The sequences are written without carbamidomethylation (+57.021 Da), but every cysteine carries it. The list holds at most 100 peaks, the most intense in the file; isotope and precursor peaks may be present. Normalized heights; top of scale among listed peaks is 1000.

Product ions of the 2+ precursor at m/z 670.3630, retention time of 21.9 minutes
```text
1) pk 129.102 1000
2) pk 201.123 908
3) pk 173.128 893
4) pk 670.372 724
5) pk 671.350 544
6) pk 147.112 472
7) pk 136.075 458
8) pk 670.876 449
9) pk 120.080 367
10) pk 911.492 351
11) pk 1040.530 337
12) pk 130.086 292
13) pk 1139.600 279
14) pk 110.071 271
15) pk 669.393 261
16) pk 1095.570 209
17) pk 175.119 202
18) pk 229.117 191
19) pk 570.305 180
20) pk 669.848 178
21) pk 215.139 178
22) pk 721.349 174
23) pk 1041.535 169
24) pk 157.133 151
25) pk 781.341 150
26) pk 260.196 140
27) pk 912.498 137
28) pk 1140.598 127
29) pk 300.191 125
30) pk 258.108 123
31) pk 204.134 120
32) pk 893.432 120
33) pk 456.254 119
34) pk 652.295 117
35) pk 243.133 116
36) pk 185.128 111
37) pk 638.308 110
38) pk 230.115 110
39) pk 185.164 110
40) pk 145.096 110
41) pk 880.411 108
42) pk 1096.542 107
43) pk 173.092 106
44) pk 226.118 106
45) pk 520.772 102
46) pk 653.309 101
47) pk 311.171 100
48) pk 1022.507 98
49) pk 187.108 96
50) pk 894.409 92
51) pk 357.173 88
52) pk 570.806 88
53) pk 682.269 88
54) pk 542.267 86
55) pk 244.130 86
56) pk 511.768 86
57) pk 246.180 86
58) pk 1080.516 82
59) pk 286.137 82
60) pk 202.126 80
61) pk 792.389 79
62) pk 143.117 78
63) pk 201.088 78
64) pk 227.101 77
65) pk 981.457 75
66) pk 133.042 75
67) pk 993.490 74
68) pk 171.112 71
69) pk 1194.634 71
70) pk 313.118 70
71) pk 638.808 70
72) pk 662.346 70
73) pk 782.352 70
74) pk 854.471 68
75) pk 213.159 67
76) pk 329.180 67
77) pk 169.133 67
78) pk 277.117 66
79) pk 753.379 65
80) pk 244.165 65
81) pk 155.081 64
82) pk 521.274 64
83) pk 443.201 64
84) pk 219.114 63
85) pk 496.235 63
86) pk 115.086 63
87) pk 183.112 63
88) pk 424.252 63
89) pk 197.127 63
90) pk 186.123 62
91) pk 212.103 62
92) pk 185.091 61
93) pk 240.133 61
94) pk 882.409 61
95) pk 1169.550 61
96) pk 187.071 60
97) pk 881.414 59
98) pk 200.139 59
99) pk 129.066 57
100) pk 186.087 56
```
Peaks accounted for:
m/z 147.112: y1 +K
m/z 260.196: y2 +L
m/z 854.471: y8
m/z 911.492: y9 +G
m/z 456.254: y9^2
m/z 1040.530: y10 +E
m/z 520.772: y10^2
m/z 1139.600: y11 +V
m/z 570.305: y11^2
m/z 201.123: b2 +SI
m/z 300.191: b3 +V
m/z 981.457: b10
m/z 1080.516: b11 +V
m/z 129.102: y1-H2O
m/z 130.086: y1-NH3
m/z 511.768: y10-H2O^2
m/z 183.112: b2-H2O
m/z 173.128: a2
m/z 286.137: internal VEG
m/z 110.071: imm H
m/z 202.126: b2+i
m/z 521.274: y10^2+i
m/z 570.806: y11^2+i
m/z 912.498: y9+i
m/z 1041.535: y10+i
m/z 1140.598: y11+i
Proposed peptides: {"SIVEGGSHDVVLK": 0.99}
Formula: C58H98N16O20
Precursor mass error: -2.1 ppm
Cleavages seen: 7 of 12
Observed mass: 1338.711 Da

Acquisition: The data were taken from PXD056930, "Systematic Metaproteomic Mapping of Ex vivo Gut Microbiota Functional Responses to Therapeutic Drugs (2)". Sample conditions: organism: human gut metagenome; material: feces (ex vivo cultured gut microbiota). Protease: trypsin. Spectra were acquired by HCD fragmentation; the instrument was Orbitrap Exploris 480.